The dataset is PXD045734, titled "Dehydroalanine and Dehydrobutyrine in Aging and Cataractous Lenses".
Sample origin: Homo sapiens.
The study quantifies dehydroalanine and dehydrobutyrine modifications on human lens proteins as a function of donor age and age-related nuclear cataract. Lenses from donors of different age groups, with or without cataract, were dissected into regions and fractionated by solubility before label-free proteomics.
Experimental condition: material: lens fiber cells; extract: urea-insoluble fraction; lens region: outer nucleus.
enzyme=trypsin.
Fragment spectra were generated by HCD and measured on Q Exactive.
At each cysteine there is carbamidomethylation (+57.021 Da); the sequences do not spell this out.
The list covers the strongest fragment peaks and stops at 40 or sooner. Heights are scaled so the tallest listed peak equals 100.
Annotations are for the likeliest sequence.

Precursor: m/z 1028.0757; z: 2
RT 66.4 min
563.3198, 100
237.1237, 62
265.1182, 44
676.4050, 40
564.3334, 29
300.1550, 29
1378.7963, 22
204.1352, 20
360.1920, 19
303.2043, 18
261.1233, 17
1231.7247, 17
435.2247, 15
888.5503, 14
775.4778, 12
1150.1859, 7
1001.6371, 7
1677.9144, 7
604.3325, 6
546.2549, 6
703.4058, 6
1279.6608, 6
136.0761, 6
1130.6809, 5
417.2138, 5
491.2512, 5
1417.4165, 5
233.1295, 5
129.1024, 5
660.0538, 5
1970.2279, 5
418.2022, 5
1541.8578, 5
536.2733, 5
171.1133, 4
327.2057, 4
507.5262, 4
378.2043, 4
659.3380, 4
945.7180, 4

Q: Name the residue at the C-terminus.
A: Lysine, symbol K.

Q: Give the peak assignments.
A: 204.14 [y2 +GK]; 303.20 [y3 +V]; 563.32 [y5 +PY]; 676.41 [y6 +L]; 775.48 [y7 +V]; 888.55 [y8 +L]; 1001.64 [y9 +I]; 1130.68 [y10 +Q(deam)]; 1231.72 [y11 +T]; 1378.80 [y12 +F]; 1677.91 [y15 +GEI]; 265.12 [b2 +TY]; 378.20 [b3 +I]; 435.22 [b4 +G]; 129.10 [y1-H2O]; 360.19 [b3-H2O]; 417.21 [b4-H2O]; 546.25 [b5-H2O]; 659.34 [b6-H2O]; 237.12 [a2]; 171.11 [IG internal]; 233.13 [PY-CO internal]; 261.12 [PY internal]; 300.16 [IGE internal]; 491.25 [EIFT internal]; 136.08 [Y immonium]

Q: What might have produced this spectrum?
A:
#1 TYIGEIFTQ(deam)ILVLPYVGK - 0.99

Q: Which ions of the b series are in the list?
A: b2, b3 and b4.

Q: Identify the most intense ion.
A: At m/z 563.3198 the ion is y5, which denotes the last 5 residues (PYVGK), charge 1+.